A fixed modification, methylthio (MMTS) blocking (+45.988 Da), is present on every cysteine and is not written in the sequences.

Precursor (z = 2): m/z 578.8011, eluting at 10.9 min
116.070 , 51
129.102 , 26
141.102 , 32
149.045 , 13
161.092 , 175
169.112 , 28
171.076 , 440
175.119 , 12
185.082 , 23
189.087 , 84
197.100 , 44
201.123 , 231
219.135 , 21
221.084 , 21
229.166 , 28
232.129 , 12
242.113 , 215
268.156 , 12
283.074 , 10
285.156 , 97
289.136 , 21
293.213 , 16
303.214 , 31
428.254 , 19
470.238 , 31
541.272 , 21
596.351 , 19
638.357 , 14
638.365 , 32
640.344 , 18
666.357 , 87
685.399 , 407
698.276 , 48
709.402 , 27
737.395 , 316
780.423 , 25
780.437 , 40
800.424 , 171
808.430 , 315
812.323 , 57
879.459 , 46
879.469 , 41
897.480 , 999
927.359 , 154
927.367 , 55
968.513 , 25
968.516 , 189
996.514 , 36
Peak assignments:
y2	161.09
y3	232.13
y5	428.25
y7	685.40
y8	800.42
y9	897.48
y10	968.52
b2	189.09
b10	996.51
y9-H2O	879.47
b2-H2O	171.08
b3-H2O	242.11
internal-PDTR	470.24
internal-PDTRPV	666.36
Best match: STAPDTRPVAAA
Confidence: 0.99
Elemental formula: C48H81N15O18
Theoretical neutral mass: 1155.5884 Da
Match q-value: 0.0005
Protein: Vitellogenin-like (AOXY_G13922, A0AAD8G1Q3)
Observed mass: 1155.588 Da

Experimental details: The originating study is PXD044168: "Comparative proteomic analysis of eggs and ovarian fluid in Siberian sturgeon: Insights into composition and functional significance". Species sampled: Acipenser baerii. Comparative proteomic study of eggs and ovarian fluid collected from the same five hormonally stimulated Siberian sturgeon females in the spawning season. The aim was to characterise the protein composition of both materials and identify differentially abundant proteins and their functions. Proteolysis: trypsin. Note that the instrument was Orbitrap Exploris 480.